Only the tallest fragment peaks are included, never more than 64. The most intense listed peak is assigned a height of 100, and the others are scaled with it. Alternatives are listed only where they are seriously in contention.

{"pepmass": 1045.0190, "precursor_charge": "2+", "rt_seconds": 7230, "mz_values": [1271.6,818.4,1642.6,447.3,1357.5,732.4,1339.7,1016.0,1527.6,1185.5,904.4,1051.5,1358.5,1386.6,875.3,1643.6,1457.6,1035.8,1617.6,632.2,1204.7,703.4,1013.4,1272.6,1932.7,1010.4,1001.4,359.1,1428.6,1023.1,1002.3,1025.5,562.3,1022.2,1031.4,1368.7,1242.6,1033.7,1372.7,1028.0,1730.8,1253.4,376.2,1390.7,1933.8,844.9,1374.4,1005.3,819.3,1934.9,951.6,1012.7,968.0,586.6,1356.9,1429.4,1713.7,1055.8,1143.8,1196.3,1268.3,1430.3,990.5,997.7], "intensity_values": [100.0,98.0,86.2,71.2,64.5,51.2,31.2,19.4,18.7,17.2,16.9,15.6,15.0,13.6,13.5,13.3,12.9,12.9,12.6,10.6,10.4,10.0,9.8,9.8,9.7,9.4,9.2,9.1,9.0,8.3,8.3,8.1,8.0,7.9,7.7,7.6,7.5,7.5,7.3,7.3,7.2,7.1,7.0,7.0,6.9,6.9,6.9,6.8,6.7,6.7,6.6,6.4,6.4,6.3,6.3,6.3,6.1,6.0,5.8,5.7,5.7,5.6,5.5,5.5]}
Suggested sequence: (tmt)-ELC(cam)ADGYFGDAVDAK(tmt) - 0.99
Formula: C86[13C]8H143N19[15N]2O30S
Calculated mass: 2088.0240 Da
Error: -0.2 ppm
Matched intensity: 77%
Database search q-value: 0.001
Organism: Homo sapiens
Neutral mass: 2088.023 Da
Ion assignments: y1 +K(tmt) = 376.2 | y2 +A = 447.3 | y3 +D = 562.3 | y5 +AV = 732.4 | y7 +GD = 904.4 | y8 +F = 1051.5 | y10 +GY = 1271.6 | y11 +D = 1386.6 | y12 +A = 1457.6 | y13 +C(cam) = 1617.6 | y14 +L = 1730.8 | b1 +(tmt)-E = 359.1 | b3 +LC(cam) = 632.2 | b4 +A = 703.4 | b5 +D = 818.4 | b6 +G = 875.3 | b8 +YF = 1185.5 | b9 +G = 1242.6 | b10 +D = 1357.5 | b11 +A = 1428.6 | b12 +V = 1527.6 | b13 +D = 1642.6 | b14 +A = 1713.7 | y10-H2O = 1253.4 | y11-H2O = 1368.7 | b10-H2O = 1339.7 | a7 = 1010.4 | precursor-H2O²⁺ = 1035.8 | b5 isotope = 819.3 | y10 isotope = 1272.6 | b10 isotope = 1358.5 | b11 isotope = 1429.4 | b13 isotope = 1643.6

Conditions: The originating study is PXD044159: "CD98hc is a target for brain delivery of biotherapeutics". Organism: Homo sapiens. Digestion of the proteins employed trypsin. Instrument used: Orbitrap Fusion. Fragmentation used: CID. MS2 resolution: low (0.5 m/z tolerance).